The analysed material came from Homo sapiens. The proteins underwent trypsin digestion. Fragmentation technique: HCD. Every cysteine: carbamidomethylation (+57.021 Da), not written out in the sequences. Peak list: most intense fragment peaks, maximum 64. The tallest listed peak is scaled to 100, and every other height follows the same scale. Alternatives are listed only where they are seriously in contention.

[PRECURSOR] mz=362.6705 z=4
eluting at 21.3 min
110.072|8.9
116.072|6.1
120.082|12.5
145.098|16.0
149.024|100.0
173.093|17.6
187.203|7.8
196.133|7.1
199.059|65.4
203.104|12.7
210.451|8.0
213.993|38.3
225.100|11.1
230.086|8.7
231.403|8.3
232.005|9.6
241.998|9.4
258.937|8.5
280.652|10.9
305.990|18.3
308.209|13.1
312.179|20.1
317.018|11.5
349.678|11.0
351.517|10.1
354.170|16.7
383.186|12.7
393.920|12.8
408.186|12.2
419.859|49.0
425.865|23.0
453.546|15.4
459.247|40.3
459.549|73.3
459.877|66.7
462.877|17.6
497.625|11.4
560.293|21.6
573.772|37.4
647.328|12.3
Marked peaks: [(312.179, "y2"), (459.247, "y3"), (560.293, "y4"), (280.652, "y4^2"), (647.328, "y5"), (573.772, "y10^2"), (425.865, "y11^3"), (459.549, "y12^3"), (173.093, "b2"), (145.098, "a2"), (110.072, "imm(H)"), (120.082, "imm(F)")]
Peptide candidates:
1) ATESHSTSSTFHR	99%
Modified residues: none
Chemical formula: C59H90N20O23
Monoisotopic mass: 1446.6488 Da
Explained intensity: 34%
Source protein: Zinc finger protein 571 (ZNF571, Q7Z3V5)
Taxon: Homo sapiens
Measured neutral mass: 1446.653 Da
Order not shown by the fragments: S4-S8, H12-R13